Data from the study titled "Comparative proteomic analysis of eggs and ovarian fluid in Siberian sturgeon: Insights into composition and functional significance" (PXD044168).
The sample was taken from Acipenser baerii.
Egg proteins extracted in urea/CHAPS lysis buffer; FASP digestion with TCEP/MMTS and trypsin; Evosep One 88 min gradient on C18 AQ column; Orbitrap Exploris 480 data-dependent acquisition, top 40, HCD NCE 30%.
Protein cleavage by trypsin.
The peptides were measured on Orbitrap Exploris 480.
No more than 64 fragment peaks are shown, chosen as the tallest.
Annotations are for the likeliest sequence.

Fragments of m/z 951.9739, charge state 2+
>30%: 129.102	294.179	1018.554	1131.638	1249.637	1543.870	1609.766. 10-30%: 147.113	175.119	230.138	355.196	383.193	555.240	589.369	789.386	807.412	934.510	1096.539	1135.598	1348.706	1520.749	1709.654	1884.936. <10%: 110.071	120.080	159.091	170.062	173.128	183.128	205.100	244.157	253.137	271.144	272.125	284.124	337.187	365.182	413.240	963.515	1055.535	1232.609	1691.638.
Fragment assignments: 129.102 -> y1-18, 1609.766 -> b16, 294.179 -> y2, 1249.637 -> y11, 1520.749 -> y14, 807.412 -> y7, 147.113 -> y1, 1348.706 -> y12, 1096.539 -> b11, 355.196 -> a4, 555.240 -> b6, 383.193 -> b4, 1135.598 -> y10, 120.080 -> imm F, 284.124 -> b3, 963.515 -> y8, 272.125 -> int VGD, 1232.609 -> b13-18, 365.182 -> b4-18
What it could be:
- [Gln->pyro-Glu]-QATVGDVNTARPGMLDFK: 99%
Modifications: cyclisation to pyroglutamate on the N-terminus
Precursor mass error: +1.4 ppm
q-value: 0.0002